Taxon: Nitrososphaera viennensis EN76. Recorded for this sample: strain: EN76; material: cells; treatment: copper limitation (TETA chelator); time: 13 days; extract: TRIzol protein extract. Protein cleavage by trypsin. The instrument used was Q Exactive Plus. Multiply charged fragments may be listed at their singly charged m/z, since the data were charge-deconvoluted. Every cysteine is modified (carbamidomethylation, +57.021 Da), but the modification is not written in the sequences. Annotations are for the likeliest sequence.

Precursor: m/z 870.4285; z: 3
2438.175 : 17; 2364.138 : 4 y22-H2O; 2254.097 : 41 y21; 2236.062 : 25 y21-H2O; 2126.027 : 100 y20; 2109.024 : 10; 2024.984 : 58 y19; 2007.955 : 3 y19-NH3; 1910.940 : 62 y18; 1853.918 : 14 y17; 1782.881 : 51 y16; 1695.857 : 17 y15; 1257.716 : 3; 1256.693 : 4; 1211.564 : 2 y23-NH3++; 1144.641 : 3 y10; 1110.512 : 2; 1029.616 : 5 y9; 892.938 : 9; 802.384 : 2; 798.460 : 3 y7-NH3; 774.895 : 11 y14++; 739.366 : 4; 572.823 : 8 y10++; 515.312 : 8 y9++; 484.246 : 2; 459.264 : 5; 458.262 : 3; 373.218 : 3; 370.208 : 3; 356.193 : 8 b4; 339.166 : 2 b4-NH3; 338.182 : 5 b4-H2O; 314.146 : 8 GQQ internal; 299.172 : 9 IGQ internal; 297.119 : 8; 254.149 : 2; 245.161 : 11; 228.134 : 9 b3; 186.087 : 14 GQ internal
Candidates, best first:
- GIGQQTNGASFASMDDLTALQTARR: very strong
Modifications: none; Chemical formula: C107H177N35O39S; Monoisotopic mass: 2608.2664 Da; Error: -1.0 ppm; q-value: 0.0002; Source protein: Acetoacetyl-CoA thiolase or ketoacyl-CoA thiolase (NVIE_004940, A0A060HD78); Position in protein: 222-246; Taxon: Nitrososphaera viennensis; Observed mass: 2608.264 Da; Order not fixed by the main ion series: G1-G3, A12-D15, L17-R25